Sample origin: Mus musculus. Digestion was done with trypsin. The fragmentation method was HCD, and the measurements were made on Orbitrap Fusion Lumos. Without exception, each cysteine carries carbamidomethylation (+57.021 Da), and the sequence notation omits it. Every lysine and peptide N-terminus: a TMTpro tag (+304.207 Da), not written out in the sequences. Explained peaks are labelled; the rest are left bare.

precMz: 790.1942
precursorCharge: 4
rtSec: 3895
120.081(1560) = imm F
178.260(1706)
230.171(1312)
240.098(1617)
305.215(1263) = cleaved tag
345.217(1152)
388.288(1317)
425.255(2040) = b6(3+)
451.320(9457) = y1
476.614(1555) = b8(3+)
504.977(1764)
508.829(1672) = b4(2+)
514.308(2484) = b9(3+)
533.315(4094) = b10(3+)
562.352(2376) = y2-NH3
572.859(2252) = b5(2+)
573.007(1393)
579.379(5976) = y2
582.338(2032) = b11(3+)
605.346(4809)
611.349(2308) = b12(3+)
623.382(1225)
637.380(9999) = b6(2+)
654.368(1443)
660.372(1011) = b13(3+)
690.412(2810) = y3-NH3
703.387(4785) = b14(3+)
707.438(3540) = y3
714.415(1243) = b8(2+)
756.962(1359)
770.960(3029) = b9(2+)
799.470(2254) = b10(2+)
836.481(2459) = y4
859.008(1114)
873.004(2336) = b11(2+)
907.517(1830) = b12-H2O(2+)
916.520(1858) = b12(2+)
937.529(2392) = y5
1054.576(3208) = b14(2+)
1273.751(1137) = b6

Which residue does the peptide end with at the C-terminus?
K, that is, lysine.

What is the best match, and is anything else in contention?
AAHKQEPGLGFSFELTEQQK
Match confidence: 0.99